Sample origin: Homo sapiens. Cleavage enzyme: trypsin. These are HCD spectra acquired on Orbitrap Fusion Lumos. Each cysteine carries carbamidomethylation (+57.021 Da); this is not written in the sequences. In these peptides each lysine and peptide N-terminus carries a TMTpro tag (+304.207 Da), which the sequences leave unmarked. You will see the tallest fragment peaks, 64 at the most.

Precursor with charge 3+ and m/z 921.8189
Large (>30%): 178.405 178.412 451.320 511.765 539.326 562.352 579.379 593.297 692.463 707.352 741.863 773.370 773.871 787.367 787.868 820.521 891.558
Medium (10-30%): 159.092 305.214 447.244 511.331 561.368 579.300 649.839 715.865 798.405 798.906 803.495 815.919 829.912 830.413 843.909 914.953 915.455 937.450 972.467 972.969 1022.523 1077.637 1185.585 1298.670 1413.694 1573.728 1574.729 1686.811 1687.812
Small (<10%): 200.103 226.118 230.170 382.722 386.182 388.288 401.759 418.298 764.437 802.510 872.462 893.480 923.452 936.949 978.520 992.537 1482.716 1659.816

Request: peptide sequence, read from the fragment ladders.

Precursor m/z 921.8189 at 3+ works out to 2762.435 Da neutral mass.

y ions in order from the C-terminus, measured from water plus a proton (19.018):
y1 451.320: +432.302 = K(+304.21)
y2 579.379: +128.059 = Q
y3 692.463: +113.084 = L/I
y4 820.521: +128.058 = Q
y5 891.558: +71.037 = A
y6 1077.637: +186.079 = W
Last y ion to MH+: 1685.81 = residues not identified by this step

b ladder from the N-terminus, baseline proton = 1.007:
b2 539.326: +538.319 = a gap consistent with A + Y, or F + S, or H + P, after taking off the terminal +304.21
b4 764.437: +225.111 = a gap consistent with P + Q
b5 893.480: +129.043 = E
b6 1022.523: +129.043 = E
b7 1185.585: +163.062 = Y
b8 1298.670: +113.085 = L/I
b9 1413.694: +115.024 = D
b10 1573.728: +160.034 = C(+57.02)
b11 1686.811: +113.083 = L/I

The steps fix {538.319}{225.111}EEYLDCLWAQLQK, where a mass stands for residues that they leave open. L = Leu or Ile.

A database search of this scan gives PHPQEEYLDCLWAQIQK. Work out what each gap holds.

Gap 538.319 -> [TMTpro]-PH (538.319)
Gap 225.111 -> PQ (225.111)
Whole peptide: calculated 2762.435 Da, measured 2762.435.

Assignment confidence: 99%
Fragment ions: {"imm W": 159.09, "internal AQ": 200.10, "internal PQ": 226.12, "cleaved tag": 305.21, "b4^2": 382.72, "internal WAQ": 386.18, "b5^2": 447.24, "y1": 451.32, "a2": 511.33, "b6^2": 511.77, "b2": 539.33, "y2-18": 561.37, "y2-17": 562.35, "y2": 579.38, "b7^2": 593.30, "b8^2": 649.84, "y3": 692.46, "b9^2": 707.35, "b4": 764.44, "b10^2": 787.37, "b10^2 13C": 787.87, "y4-18": 802.51, "y4-17": 803.50, "y4": 820.52, "b11^2": 843.91, "y5": 891.56, "b5": 893.48, "b12^2": 936.95, "b12^2 13C": 937.45, "b13^2": 972.47, "b13^2 13C": 972.97, "b6": 1022.52, "y6": 1077.64, "b7": 1185.59, "b8": 1298.67, "b9": 1413.69, "b10": 1573.73, "b10 13C": 1574.73, "b11": 1686.81, "b11 13C": 1687.81}